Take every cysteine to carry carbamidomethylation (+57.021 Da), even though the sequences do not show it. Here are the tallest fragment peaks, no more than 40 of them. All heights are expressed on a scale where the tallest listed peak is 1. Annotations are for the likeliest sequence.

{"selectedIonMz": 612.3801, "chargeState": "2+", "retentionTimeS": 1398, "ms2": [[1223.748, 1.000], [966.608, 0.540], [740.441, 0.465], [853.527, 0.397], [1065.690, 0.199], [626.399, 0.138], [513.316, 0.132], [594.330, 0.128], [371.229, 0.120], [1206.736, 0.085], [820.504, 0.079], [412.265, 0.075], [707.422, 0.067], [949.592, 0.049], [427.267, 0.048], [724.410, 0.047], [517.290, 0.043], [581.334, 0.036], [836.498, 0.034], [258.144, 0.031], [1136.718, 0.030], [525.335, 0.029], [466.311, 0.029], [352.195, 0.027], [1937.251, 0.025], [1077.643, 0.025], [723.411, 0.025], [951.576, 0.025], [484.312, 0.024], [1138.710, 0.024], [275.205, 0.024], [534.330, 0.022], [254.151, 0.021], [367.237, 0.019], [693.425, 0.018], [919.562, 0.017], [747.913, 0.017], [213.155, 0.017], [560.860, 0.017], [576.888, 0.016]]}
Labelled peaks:
275.21 → y2 +KK
412.27 → y3 +H
513.32 → y4 +T
626.40 → y5 +L
740.44 → y6 +N
853.53 → y7 +L
427.27 → y7 2+
966.61 → y8 +L
1065.69 → y9 +V
1136.72 → y10 +A
258.14 → b3 +SAV
371.23 → b4 +L
484.31 → b5 +L
1077.64 → b10
723.41 → y6-NH3
836.50 → y7-NH3
949.59 → y8-NH3
581.33 → b6-NH3
693.43 → b7-H2O
1223.75 → parent
Suggested sequence: SAVLLNLTHKK
Conf.: 99%
Mass error: +4.8 ppm
Measured neutral mass: 1222.746 Da

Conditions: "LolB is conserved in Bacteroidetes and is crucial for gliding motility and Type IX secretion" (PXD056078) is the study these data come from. Derived from Flavobacterium johnsoniae. Protease for the digest: trypsin. The instrument in this experiment was timsTOF Pro.